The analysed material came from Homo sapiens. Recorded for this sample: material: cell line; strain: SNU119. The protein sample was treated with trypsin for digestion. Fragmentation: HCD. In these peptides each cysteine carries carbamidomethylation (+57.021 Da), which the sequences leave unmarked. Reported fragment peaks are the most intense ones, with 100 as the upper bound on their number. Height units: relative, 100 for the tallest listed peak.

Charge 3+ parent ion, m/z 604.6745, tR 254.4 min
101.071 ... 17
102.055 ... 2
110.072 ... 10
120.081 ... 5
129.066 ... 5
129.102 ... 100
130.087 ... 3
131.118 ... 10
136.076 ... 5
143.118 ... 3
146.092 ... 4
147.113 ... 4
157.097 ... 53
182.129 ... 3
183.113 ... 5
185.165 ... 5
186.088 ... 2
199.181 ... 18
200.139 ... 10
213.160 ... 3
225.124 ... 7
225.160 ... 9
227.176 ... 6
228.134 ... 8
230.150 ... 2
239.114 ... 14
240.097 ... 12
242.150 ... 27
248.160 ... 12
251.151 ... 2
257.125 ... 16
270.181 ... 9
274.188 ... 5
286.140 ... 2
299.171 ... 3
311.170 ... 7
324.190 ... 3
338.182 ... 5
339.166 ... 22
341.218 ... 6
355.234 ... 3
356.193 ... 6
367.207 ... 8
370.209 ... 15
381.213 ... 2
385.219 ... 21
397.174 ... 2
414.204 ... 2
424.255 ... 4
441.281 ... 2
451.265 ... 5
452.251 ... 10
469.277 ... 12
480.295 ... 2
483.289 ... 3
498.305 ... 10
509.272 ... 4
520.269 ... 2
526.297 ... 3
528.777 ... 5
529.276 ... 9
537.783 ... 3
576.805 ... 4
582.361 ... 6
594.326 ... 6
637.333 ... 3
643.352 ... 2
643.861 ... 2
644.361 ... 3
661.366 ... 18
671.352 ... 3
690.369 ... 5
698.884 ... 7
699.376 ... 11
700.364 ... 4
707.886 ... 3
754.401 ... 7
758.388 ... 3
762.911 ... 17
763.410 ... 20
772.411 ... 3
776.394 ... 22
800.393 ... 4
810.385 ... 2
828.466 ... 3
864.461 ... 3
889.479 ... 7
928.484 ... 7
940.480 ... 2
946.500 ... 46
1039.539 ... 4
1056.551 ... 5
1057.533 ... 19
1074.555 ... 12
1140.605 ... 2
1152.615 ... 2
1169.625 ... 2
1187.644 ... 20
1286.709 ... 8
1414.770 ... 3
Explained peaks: {"y1": 147.113, "y2": 248.160, "y3": 385.219, "y4": 498.305, "y5": 661.366, "y6": 776.394, "y7": 889.479, "y8": 946.500, "y9": 1074.555, "y9^2": 537.783, "y10": 1187.644, "y10^2": 594.326, "y11": 1286.709, "y11^2": 643.861, "y12": 1414.770, "y12^2": 707.886, "y14^2": 828.466, "b1": 157.097, "b2": 270.181, "b4": 526.297, "y1-NH3": 130.087, "y2-H2O": 230.150, "y3-H2O": 367.207, "y4-H2O": 480.295, "y5-H2O": 643.352, "y6-H2O": 758.388, "y8-H2O": 928.484, "y9-H2O": 1056.551, "y9-NH3": 1057.533, "y9-H2O^2": 528.777, "y10-H2O": 1169.625, "y12-H2O^2": 698.884, "y12-NH3^2": 699.376, "y13-H2O^2": 762.911, "y13-NH3^2": 763.410, "b3-NH3": 381.213, "b4-NH3": 509.272, "a1": 129.102, "internal VL-CO": 185.165, "internal QG": 186.088, "internal QV-CO": 200.139, "internal VL": 213.160, "internal QV": 228.134, "internal HT": 239.114, "internal IQ": 242.150, "internal LH": 251.151, "internal QQ": 257.125, "internal GLD": 286.140, "internal LQG": 299.171, "internal QVL": 341.218, "internal QQV": 356.193, "internal IQQ": 370.209, "internal IQQV": 469.277, "imm Q": 101.071, "imm H": 110.072, "imm Y": 136.076, "y11^2 iso1": 644.361}
Possible sequences: {"[+43.0058]-IIQQVLQGLDYLHTK": "very high, 99%"}
PTMs: carbamylation on the N-terminus; Source protein: SRSF protein kinase 1 (SRPK1, Q96SB4); Protein positions: 192-206; Observed mass: 1811.002 Da; Order not shown by the fragments: none